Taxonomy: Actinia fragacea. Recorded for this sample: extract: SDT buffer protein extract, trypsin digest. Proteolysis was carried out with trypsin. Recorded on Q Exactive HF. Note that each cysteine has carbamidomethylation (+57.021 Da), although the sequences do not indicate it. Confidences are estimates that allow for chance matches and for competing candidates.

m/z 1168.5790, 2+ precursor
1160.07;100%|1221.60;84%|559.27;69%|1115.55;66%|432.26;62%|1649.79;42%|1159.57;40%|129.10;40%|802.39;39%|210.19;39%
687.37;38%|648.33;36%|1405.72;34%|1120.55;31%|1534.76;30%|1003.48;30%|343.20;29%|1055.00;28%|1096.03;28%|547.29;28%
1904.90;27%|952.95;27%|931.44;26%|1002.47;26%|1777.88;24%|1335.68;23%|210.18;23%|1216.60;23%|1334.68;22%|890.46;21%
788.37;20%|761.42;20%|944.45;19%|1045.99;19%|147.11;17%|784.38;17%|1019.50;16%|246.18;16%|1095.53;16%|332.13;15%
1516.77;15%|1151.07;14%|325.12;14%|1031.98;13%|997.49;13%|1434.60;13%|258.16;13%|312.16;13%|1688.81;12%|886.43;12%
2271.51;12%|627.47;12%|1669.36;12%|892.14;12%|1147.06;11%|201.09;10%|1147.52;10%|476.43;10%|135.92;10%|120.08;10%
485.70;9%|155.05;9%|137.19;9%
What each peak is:
- y1+, 147.11
- y2+, 246.18
- y3+, 432.26
- y4+, 547.29
- y5+, 648.33
- y6+, 761.42
- y7+, 890.46
- y8+, 1019.50
- y9+, 1120.55
- y10+, 1221.60
- y11+, 1334.68
- y12+, 1405.72
- y13+, 1534.76
- y14+, 1649.79
- y15+, 1777.88
- y17++, 997.49
- y18++, 1055.00
- b3+, 343.20
- b5+, 559.27
- b6+, 687.37
- b7+, 802.39
- b8+, 931.44
- b9+, 1002.47
- b10+, 1115.55
- b11+, 1216.60
- b14++, 788.37
- b15+, 1688.81
- b17+, 1904.90
- b17++, 952.95
- b18++, 1045.99
- b19++, 1095.53
- y1-H2O+, 129.10
- y19-NH3++, 1096.03
- b7-H2O+, 784.38
- b16-H2O++, 886.43
- b17-NH3++, 944.45
- precursor-H2O++, 1159.57
- precursor-NH3++, 1160.07
- EA internal, 201.09
- b9+ isotope, 1003.48
- y11+ isotope, 1335.68
Candidates:
- KVDTDKDEAITTEELTDWVK [0.99]
PTMs: none
Elemental formula: C101H162N24O39
Error: +0.1 ppm
Explained intensity: 81%
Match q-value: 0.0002
Protein: Reticulocalbin-3 (LOC116294961, A0A6P8HQ76)
Position in protein: 80-99
Observed mass: 2335.143 Da
Order not fixed by the main ion series: K1-V2, T4-D5